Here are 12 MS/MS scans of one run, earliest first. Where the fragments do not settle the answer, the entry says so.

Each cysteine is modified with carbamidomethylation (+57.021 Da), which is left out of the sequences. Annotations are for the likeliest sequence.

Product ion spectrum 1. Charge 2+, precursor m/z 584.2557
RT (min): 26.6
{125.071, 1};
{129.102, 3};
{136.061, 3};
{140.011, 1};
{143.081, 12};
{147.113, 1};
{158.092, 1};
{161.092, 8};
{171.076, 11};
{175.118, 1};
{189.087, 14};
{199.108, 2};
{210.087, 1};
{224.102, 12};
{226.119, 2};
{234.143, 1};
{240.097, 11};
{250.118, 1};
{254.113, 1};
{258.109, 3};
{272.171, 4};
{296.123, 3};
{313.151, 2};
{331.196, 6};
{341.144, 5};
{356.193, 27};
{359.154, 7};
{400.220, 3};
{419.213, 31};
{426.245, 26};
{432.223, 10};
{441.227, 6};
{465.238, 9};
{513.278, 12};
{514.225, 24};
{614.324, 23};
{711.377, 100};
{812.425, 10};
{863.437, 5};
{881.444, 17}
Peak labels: 175.118 = y1 +R; 272.171 = y2 +P; 426.245 = y4 +PG; 513.278 = y5 +S; 614.324 = y6 +T; 711.377 = y7 +P; 356.193 = y7^2+; 812.425 = y8 +T; 189.087 = b2 +ST; 158.092 = y1-17; 881.444 = y9-98; 441.227 = y9-98^2+; 171.076 = b2-18; 258.109 = b3-98; 359.154 = b4-98; 161.092 = a2; 199.108 = int TP
First choice: STS[+79.9663]TPTSPGPR - probable, 95%
Elemental formula: C44H75N14O21P
Calculated mass: 1166.4969 Da
Intensity explained: 64%

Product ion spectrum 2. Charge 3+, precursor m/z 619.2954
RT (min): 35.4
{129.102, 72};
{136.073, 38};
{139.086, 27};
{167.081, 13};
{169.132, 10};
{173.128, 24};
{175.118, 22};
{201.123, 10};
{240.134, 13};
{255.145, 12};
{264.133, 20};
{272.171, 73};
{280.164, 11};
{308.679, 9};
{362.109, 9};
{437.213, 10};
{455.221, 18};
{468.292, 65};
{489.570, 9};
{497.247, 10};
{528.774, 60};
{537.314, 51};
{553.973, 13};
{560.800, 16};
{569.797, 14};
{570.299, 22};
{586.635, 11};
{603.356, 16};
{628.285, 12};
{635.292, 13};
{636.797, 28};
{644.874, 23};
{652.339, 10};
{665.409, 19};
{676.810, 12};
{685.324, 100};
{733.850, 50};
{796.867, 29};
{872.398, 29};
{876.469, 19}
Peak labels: 175.118 = y1 +R; 272.171 = y2 +P; 468.292 = y4 +PV; 635.292 = y5 +S[+79.9663]; 876.469 = y7 +LK; 652.339 = y12^2+; 255.145 = y2-17; 537.314 = y5-98; 665.409 = y6-98; 603.356 = y12-98^2+; 455.221 = b5-98; 586.635 = precursor-98^3+
First choice: GGEKT[+79.9663]PVSGSLKS[+79.9663]PVPR - probable, 90%
Elemental formula: C73H128N22O30P2
Calculated mass: 1854.8642 Da
Intensity explained: 32%

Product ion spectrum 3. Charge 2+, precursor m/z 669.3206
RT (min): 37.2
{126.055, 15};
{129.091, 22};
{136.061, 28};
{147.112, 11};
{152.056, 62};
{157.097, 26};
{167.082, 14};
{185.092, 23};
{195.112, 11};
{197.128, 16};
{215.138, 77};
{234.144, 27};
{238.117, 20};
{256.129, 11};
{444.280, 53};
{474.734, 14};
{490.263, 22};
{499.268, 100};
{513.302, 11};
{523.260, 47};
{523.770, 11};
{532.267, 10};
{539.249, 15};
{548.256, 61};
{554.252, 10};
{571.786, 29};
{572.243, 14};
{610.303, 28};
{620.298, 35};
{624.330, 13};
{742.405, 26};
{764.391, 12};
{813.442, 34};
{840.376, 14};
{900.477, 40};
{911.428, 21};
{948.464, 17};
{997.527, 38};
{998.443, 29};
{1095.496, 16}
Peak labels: 147.112 = y1 +K; 234.144 = y2 +S; 444.280 = y4 +PI; 840.376 = y7 +TQS[+79.9663]; 911.428 = y8 +A; 998.443 = y9 +S; 1095.496 = y10 +P; 548.256 = y10^2+; 513.302 = y5-98; 742.405 = y7-98; 813.442 = y8-98; 900.477 = y9-98; 997.527 = y10-98; 499.268 = y10-98^2+; 539.249 = y10-18^2+; 215.138 = a2; 157.097 = int PS-28; 167.082 = int PS-18; 185.092 = int PS; 238.117 = int PSA-18; 256.129 = int PSA
First choice: EIPSATQS[+79.9663]PISK - probable, 95%
Elemental formula: C54H93N14O23P
Calculated mass: 1336.6276 Da
Intensity explained: 62%

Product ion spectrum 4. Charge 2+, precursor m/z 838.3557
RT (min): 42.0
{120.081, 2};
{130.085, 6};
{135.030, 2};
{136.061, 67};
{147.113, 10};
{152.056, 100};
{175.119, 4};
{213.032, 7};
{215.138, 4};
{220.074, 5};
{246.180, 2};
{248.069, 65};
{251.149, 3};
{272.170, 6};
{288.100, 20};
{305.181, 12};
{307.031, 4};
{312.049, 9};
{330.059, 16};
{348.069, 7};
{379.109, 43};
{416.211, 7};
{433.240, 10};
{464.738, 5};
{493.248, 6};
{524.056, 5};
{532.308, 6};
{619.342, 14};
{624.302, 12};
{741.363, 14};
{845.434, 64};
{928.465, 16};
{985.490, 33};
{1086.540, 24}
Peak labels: 147.113 = y1 +K; 305.181 = y3 +SA; 433.240 = y4 +Q; 532.308 = y5 +V; 619.342 = y6 +S; 845.434 = y8 +PE; 248.069 = b2 +SC; 379.109 = b3 +M; 130.085 = y1-17; 416.211 = y4-17; 928.465 = y9-98; 464.738 = y9-98^2+; 985.490 = y10-98; 493.248 = y10-98^2+; 1086.540 = y11-98; 220.074 = a2; 215.138 = int LT
First choice: SCMLTGT[+79.9663]PESVQSAK - secure, 99%
Elemental formula: C64H111N18O28PS2
Calculated mass: 1674.6994 Da
Intensity explained: 54%

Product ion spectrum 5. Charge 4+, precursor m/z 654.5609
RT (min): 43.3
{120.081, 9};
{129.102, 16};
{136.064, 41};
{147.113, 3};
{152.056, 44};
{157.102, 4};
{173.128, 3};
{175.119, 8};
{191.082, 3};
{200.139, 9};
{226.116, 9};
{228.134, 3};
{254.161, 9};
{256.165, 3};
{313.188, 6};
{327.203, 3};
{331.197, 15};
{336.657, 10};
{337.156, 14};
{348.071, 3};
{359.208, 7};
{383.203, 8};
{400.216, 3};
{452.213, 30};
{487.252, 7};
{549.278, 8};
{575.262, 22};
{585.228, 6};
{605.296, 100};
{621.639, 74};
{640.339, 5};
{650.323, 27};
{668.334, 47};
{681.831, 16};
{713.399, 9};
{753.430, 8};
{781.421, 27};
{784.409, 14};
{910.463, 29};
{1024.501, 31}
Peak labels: 147.113 = y1 +K; 331.197 = y3 +PS; 585.228 = y5 +SS[+79.9663]; 254.161 = b2 +RP; 383.203 = b3 +E; 668.334 = b6 +PST; 781.421 = b7 +L; 910.463 = b8 +E; 1024.501 = b9 +N; 129.102 = y1-18; 313.188 = y3-18; 400.216 = y4-98; 487.252 = y5-98; 549.278 = b5-18; 650.323 = b6-18; 640.339 = a6
First choice: RPEPSTLENITDDKYATVSS[+79.9663]PSK - favoured, 75%; else RPEPSTLENITDDKYATVS[+79.9663]SPSK - outside chance, 15%

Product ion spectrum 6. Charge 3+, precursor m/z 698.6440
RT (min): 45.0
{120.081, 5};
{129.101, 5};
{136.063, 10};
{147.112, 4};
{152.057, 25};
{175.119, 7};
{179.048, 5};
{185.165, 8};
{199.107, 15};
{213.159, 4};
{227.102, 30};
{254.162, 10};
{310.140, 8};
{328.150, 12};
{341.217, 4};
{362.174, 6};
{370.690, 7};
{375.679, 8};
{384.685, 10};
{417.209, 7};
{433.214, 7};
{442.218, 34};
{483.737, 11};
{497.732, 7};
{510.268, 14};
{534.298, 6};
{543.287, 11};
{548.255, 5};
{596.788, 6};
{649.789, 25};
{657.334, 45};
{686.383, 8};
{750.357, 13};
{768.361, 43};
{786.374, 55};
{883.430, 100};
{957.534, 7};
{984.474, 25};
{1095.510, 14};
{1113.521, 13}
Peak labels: 175.119 = y1 +R; 510.268 = y4 +STF; 657.334 = y5 +F; 786.374 = y6 +E; 883.430 = y7 +P; 442.218 = y7^2+; 984.474 = y8 +T; 1113.521 = y9 +E; 254.162 = b2 +RP; 543.287 = b5 +TST; 768.361 = y6-18; 384.685 = y6-18^2+; 433.214 = y7-18^2+; 483.737 = y8-18^2+; 1095.510 = y9-18; 548.255 = y9-18^2+; 596.788 = y10-18^2+; 199.107 = int PT; 227.102 = int PE; 310.140 = int PET-18; 328.150 = int PET; 120.081 = F immonium
First choice: RPTSTSSS[+79.9663]PETPEFSTFR - uncertain, 60%; else RPTSTSS[+79.9663]SPETPEFSTFR - outside chance, 20%; else RPTSTS[+79.9663]SSPETPEFSTFR - outside chance, 10%

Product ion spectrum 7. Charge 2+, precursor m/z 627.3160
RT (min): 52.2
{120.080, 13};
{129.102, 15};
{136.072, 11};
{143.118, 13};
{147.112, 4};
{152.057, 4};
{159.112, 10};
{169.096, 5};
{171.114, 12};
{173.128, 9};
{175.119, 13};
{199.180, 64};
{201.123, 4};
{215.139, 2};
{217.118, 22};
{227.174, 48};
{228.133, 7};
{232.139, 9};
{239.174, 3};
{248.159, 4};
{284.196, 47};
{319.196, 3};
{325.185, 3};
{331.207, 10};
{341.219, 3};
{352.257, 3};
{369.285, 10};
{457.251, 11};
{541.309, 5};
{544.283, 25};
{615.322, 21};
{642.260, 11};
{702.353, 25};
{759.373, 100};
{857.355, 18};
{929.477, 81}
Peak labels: 175.119 = y1 +R; 232.139 = y2 +G; 331.207 = y3 +V; 642.260 = y6 +SGS[+79.9663]; 857.355 = y9 +GSA; 227.174 = b2 +LL; 284.196 = b3 +G; 457.251 = y5-98; 544.283 = y6-98; 615.322 = y7-98; 702.353 = y8-98; 759.373 = y9-98; 929.477 = y11-98; 199.180 = a2; 143.118 = int LG-28; 171.114 = int LG; 228.133 = int GLG; 341.219 = int LGLG
First choice: LLGLGSASGS[+79.9663]VGR - probable, 85%; else LLGLGSAS[+79.9663]GSVGR - outside chance, 15%
Elemental formula: C49H89N16O20P
Calculated mass: 1252.6177 Da
Intensity explained: 80%

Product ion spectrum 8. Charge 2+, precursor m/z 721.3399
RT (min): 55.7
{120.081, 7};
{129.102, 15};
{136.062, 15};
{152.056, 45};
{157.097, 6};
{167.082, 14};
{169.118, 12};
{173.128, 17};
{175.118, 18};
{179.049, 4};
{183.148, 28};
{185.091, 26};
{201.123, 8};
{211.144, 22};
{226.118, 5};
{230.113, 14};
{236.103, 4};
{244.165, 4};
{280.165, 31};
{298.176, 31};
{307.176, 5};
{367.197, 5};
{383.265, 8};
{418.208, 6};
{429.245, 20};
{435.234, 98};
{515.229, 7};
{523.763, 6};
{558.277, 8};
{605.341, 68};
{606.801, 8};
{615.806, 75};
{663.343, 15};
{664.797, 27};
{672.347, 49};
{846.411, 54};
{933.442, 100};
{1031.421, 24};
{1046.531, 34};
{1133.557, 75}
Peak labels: 175.118 = y1 +R; 435.234 = y3 +PY; 605.341 = y5 +GI; 1031.421 = y9; 664.797 = y12^2+ +PSL; 211.144 = b2 +LP; 298.176 = b3 +S; 418.208 = y3-17; 846.411 = y8-98; 933.442 = y9-98; 1046.531 = y10-98; 523.763 = y10-98^2+; 1133.557 = y11-98; 615.806 = y12-98^2+; 280.165 = b3-18; 183.148 = a2; 672.347 = precursor-98^2+; 157.097 = int PS-28; 167.082 = int PS-18; 173.128 = int SL-28; 185.091 = int PS; 201.123 = int SL
First choice: LPSLSGS[+79.9663]DGIPYR - probable, 95%
Elemental formula: C60H97N16O23P
Calculated mass: 1440.6650 Da
Intensity explained: 80%

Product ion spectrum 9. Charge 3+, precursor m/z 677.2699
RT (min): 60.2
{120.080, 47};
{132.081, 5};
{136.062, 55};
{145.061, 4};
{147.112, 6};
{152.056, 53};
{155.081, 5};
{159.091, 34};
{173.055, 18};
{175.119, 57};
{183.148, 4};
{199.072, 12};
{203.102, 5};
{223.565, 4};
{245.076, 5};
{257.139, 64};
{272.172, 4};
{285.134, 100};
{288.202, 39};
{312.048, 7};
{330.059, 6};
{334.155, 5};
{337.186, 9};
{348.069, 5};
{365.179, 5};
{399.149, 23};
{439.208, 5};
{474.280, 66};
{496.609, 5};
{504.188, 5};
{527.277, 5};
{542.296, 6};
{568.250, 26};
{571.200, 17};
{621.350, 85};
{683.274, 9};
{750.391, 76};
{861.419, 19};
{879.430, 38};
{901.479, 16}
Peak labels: 175.119 = y1 +R; 288.202 = y2 +I; 474.280 = y3 +W; 621.350 = y4 +F; 750.391 = y5 +E; 879.430 = y6 +E; 285.134 = b2 +HF; 439.208 = b4 +PG; 568.250 = b5 +E; 683.274 = b6 +D; 861.419 = y6-18; 257.139 = a2; 145.061 = int DG-28; 155.081 = int PG; 173.055 = int DG; 245.076 = int ED; 334.155 = int FW; 399.149 = int PGED; 571.200 = int PGEDGD; 120.080 = F immonium; 159.091 = W immonium
First choice: HFPGEDGDT[+79.9663]DEEFWIR - secure, 99%
Elemental formula: C87H117N22O33P
Calculated mass: 2028.7891 Da
Intensity explained: 77%

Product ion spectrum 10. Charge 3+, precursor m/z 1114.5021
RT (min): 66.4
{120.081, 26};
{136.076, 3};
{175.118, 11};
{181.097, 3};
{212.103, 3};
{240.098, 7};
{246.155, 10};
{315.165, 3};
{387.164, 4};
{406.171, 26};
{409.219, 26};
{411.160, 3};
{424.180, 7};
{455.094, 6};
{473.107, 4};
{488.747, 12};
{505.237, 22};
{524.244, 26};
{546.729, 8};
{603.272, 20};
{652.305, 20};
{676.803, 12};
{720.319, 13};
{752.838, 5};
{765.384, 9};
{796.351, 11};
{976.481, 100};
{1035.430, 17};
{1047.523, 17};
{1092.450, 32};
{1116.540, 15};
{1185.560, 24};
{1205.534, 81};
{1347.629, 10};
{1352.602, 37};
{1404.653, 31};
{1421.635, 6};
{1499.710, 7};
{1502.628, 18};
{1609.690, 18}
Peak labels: 175.118 = y1 +R; 246.155 = y2 +A; 409.219 = y3 +Y; 524.244 = y4 +D; 652.305 = y5 +Q; 765.384 = y6 +L; 976.481 = y8 +PN; 488.747 = y8^2+; 1047.523 = y9 +A; 1502.628 = y14; 424.180 = b4; 1035.430 = b10; 1092.450 = b11 +G; 546.729 = b11^2+; 1205.534 = b12 +L; 603.272 = b12^2+; 1352.602 = b13 +F; 676.803 = b13^2+; 720.319 = b14^2+ +S; 1116.540 = y10-98; 1347.629 = y13-98; 1404.653 = y14-98; 406.171 = b4-18; 505.237 = b5-18; 1421.635 = b14-18; 1609.690 = b16-18; 212.103 = int NP; 315.165 = int LGGS; 120.081 = F immonium; 136.076 = Y immonium
First choice: [-17.0265]-QNPTVGSHCAGLFSTSVLGGSSS[+79.9663]APNLQDYAR - favoured, 75%; else [-17.0265]-QNPTVGSHCAGLFSTSVLGGS[+79.9663]SSAPNLQDYAR - outside chance, 15%; else [-17.0265]-QNPTVGSHCAGLFSTSVLGGSS[+79.9663]SAPNLQDYAR - outside chance, 10%

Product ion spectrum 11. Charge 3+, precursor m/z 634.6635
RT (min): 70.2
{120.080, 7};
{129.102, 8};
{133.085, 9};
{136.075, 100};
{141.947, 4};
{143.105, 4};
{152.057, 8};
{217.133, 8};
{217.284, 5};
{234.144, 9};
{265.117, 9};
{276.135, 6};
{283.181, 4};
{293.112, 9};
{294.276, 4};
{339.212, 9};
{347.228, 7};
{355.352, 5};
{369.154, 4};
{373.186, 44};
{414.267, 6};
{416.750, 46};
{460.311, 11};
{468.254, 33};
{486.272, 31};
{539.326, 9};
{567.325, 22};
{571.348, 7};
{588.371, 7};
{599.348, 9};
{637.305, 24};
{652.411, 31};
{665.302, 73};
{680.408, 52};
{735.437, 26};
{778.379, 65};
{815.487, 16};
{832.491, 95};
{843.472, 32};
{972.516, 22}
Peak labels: 234.144 = y2 +SK; 347.228 = y3 +L; 460.311 = y4 +L; 588.371 = y5 +Q; 735.437 = y6 +F; 832.491 = y7 +P; 416.750 = y7^2+; 665.302 = b5; 778.379 = b6 +I; 129.102 = y1-18; 571.348 = y5-17; 339.212 = b3-98; 468.254 = b4-98; 567.325 = b5-98; 680.408 = b6-98; 843.472 = b7-98; 972.516 = b8-98; 637.305 = a5; 265.117 = int YE-28; 276.135 = int FQ; 293.112 = int YE; 373.186 = int PFQ; 486.272 = int PFQL; 120.080 = F immonium; 136.075 = Y immonium
First choice: RLS[+79.9663]EVIYEPFQLLSK - secure, 99%
Elemental formula: C85H137N20O27P
Calculated mass: 1900.9700 Da
Intensity explained: 86%

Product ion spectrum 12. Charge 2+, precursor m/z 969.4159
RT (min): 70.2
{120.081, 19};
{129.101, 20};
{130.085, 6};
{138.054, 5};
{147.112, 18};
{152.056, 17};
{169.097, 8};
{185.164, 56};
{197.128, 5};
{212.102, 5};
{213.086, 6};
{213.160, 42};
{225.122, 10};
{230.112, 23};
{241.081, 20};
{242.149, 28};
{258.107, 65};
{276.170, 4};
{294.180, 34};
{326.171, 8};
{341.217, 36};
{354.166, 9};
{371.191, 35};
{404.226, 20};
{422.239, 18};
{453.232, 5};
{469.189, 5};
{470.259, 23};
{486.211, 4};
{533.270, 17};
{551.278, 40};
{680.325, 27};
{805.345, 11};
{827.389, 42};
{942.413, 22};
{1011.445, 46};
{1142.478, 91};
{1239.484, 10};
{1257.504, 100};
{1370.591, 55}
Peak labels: 147.112 = y1 +K; 294.180 = y2 +F; 422.239 = y3 +Q; 551.278 = y4 +E; 680.325 = y5 +E; 827.389 = y6 +F; 942.413 = y7 +D; 213.160 = b2 +VL; 341.217 = b3 +Q; 470.259 = b4 +E; 129.101 = y1-18; 130.085 = y1-17; 276.170 = y2-18; 404.226 = y3-18; 533.270 = y4-18; 1011.445 = y8-98; 1142.478 = y9-98; 1257.504 = y10-98; 1370.591 = y11-98; 453.232 = b4-17; 185.164 = a2; 230.112 = int QE-28; 242.149 = int LQ; 258.107 = int QE; 371.191 = int LQE; 120.081 = F immonium
First choice: VLQELDMS[+79.9663]DFEEQFK - secure, 99%
Elemental formula: C82H125N18O32PS
Calculated mass: 1936.8166 Da
Intensity explained: 88%

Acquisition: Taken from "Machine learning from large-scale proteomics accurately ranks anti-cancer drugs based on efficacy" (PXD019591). The material is from Homo sapiens. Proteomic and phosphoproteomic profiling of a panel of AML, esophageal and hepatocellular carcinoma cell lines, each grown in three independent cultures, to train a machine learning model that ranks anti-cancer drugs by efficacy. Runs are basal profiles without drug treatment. Sample details: material: cancer cell line. The digest was prepared with trypsin. Measured on Q Exactive Plus.